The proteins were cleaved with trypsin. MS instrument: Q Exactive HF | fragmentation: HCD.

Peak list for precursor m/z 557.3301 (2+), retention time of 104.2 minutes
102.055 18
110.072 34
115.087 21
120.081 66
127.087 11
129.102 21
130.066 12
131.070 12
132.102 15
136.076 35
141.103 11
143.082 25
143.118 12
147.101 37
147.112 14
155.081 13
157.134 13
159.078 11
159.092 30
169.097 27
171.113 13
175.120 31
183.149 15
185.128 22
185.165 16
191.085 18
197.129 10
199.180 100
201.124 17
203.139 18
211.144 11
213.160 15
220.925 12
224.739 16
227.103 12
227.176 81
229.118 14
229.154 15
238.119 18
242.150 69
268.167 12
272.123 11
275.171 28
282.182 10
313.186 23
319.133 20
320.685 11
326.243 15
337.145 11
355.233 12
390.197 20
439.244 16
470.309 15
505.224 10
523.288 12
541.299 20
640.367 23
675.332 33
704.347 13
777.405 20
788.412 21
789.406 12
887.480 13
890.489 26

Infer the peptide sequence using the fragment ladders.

The uncharged mass of the precursor at m/z 557.3301 (2+) is 1112.646 Da.

y-ion ladder, read starting at the C-terminus, from H2O plus a proton (19.018):
y1 147.112: +128.094 = K
y 275.171: +128.059 = perhaps Q, or A + G (order unknown)
y 390.197: +115.026 = perhaps D
y 505.224: +115.027 = D
y 675.332: +170.108 = perhaps A + V, or G + L/I (order unknown)
y 788.412: +113.080 = L/I
y 887.480: +99.068 = V
Step from the final y ion to the whole peptide (MH+): 226.17 = perhaps L/I + L/I

Reading from the N-terminal end, the b series starts at a proton (1.007):
b2 227.176: +226.169 = perhaps L/I + L/I
b3 326.243: +99.067 = V

Result: <gap 226.169>VL<gap 170.108>D<gap 115.026><gap 128.059>K, incomplete where a mass is shown. Leu and Ile weigh the same, so both are written L.

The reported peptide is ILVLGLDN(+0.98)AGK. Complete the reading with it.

IL accounts for the 226.169 gap (calc. 226.168).
GL accounts for the 170.108 gap (calc. 170.106).
N(+0.98) accounts for the 115.026 gap (calc. 115.027).
AG accounts for the 128.059 gap (calc. 128.059).
Whole peptide: calculated 1112.644 Da, measured 1112.646.

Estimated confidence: 0.99
What each peak is:
129.102,y1-H2O
147.112,y1
199.180,a2
227.176,b2
275.171,y3
326.243,b3
390.197,y4
505.224,y5
675.332,y7
788.412,y8
887.480,y9